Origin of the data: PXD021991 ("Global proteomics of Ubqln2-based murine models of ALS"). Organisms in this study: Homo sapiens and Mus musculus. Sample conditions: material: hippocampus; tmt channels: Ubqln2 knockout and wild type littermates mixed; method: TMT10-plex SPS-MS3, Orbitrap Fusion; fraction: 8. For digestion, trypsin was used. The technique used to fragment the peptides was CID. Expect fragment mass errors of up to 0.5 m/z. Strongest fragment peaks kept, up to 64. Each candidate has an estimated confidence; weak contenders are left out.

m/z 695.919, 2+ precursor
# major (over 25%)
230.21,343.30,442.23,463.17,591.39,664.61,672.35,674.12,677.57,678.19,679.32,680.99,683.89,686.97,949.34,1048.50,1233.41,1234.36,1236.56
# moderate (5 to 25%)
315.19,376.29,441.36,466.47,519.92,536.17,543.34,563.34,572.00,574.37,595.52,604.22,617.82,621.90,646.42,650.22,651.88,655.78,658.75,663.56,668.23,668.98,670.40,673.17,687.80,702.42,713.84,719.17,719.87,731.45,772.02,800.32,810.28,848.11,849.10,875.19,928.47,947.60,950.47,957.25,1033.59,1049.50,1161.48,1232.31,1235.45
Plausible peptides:
* (+229.16)-LVTEQQSK(+229.16) (99%)
Modifications: a TMT 6/10/11-plex tag on the N-terminus and a TMT 6/10/11-plex tag on K8
Molecular formula: C55[13C]8H109N13[15N]2O19
Calculated monoisotopic mass: 1389.8233 Da
Backbone bonds with an ion: 7 of 7
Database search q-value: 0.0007
Precursor neutral mass: 1389.823 Da
Identified fragments:
ion	m/z
prec-H2O++	686.97
y7+	1048.50
y6+	949.34
b4+	672.35
y2+	463.17
b1+	343.30
b2+	442.23
y3+	591.39
y7+ isotope	1049.50
y4+	719.17
a1+	315.19
y1+	376.29
b6+	928.47
b4+ isotope	673.17
b3+	543.34
y6+ isotope	950.47
b5+	800.32
y4-NH3+	702.42